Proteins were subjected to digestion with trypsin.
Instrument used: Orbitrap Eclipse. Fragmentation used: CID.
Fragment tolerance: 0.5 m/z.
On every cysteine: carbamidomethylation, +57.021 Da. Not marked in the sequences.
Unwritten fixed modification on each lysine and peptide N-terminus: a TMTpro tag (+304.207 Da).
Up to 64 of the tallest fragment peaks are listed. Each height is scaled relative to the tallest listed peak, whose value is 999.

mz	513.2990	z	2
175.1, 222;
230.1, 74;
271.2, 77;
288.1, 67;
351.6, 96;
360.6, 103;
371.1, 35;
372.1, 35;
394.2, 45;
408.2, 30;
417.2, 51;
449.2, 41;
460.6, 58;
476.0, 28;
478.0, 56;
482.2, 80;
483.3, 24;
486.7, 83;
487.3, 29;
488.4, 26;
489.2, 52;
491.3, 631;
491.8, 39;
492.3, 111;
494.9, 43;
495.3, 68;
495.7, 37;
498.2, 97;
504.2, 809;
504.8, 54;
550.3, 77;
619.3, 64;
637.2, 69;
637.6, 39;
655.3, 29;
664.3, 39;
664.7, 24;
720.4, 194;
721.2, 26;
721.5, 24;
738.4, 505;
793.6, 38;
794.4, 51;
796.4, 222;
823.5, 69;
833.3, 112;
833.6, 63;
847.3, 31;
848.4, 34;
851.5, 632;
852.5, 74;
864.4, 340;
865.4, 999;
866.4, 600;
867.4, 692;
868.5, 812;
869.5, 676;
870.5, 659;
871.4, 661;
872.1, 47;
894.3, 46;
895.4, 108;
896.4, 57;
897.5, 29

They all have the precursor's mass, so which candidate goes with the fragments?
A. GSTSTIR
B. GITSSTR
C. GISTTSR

A

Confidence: high
Interpreted peaks: y1 (175.1) | y2-NH3 (271.2) | y2 (288.1) | b2 (449.2) | p-H2O++ (504.2) | b3 (550.3) | b4-H2O (619.3) | b4 (637.2) | y6 (664.3) | b5-H2O (720.4) | b5 (738.4) | b6-H2O (833.3) | b6 (851.5) | b6 isotope (852.5)